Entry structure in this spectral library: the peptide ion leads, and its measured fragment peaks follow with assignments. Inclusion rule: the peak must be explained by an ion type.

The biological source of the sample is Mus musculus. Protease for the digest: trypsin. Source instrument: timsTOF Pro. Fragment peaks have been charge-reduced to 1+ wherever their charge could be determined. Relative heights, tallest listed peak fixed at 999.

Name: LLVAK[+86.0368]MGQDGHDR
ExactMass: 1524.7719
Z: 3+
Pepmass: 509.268
mz: [227.17, 290.14, 364.16, 392.67, 484.23, 565.26, 599.25, 784.34, 915.37, 1200.54, 1299.61]
intensity: [19, 16, 31, 18, 45, 212, 47, 32, 170, 425, 999]
assignment: ["b2+", "y2+", "y6++", "y7++", "y4+", "y9++", "y5+", "y7+", "y8+", "y10+", "y11+"]
Reliability: 90%

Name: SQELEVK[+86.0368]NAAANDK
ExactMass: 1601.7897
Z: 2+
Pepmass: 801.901
mz: [345.14, 376.18, 447.22, 458.22, 518.25, 569.26, 587.26, 589.29, 669.31, 686.33, 703.33, 900.47, 1016.54, 1068.51, 1085.55, 1138.58, 1145.58, 1156.58, 1258.66, 1387.70, 1602.79]
intensity: [39, 11, 23, 22, 38, 28, 84, 56, 17, 121, 125, 54, 46, 17, 42, 12, 96, 36, 14, 48, 999]
assignment: ["b3+", "y3+", "y4+", "b4+", "y5+", "b5-H2O+", "b5+", "y6+", "b6-NH3+", "b6+", "y7+", "b7+", "y9+", "b9-NH3+", "b9+", "b10-H2O+", "y10+", "b10+", "y11+", "y12+", "p+"]
Reliability: 90%